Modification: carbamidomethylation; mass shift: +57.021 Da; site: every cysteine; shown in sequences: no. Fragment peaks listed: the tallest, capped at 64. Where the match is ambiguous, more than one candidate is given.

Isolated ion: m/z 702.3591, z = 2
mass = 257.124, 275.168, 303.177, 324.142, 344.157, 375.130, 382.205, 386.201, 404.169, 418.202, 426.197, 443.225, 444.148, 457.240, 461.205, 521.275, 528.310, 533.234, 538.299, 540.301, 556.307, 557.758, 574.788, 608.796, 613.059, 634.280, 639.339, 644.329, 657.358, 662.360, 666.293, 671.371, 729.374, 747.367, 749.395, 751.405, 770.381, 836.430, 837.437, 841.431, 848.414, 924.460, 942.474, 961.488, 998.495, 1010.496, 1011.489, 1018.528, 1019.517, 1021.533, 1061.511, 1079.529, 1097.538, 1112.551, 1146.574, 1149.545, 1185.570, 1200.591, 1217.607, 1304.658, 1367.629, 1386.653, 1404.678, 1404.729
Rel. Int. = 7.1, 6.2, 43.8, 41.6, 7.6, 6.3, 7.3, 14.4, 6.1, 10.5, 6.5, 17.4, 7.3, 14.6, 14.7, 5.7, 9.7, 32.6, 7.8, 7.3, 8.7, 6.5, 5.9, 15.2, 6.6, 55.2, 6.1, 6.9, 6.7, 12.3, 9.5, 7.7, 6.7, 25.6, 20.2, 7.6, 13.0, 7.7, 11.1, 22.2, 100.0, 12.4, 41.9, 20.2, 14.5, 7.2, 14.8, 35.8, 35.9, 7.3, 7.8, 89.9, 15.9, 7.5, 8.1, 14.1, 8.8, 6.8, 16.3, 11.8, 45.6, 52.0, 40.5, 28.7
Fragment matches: 257.12 -> internal AQG, 303.18 -> y2, 344.16 -> internal SAQG, 386.20 -> b4, 418.20 -> y3, 426.20 -> b5-17, 443.23 -> b5, 533.23 -> y4, 538.30 -> b6-18, 556.31 -> b6, 634.28 -> y5, 639.34 -> b7-18, 657.36 -> b7, 747.37 -> y6, 848.41 -> y7, 961.49 -> y8, 1018.53 -> y9, 1146.57 -> y10, 1200.59 -> y11-17, 1217.61 -> y11, 1304.66 -> y12
Candidate peptides:
1. VSAQGITLTDN[Deamidated]QR 98%
PTMs: deamidation on N11 | Formula: C57H98N18O23 | Calculated monoisotopic mass: 1402.7052 Da | Backbone bonds with an ion: 11 of 12 | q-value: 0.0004 | Measured neutral mass: 1402.704 Da | Order not shown by the fragments: Q12-R13

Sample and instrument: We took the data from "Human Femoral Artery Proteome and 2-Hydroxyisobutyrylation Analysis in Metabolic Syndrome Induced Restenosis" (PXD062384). Source species: Homo sapiens. Proteins were digested with trypsin. Spectra from timsTOF Pro. Fragment peaks have been charge-reduced to 1+ wherever their charge could be determined.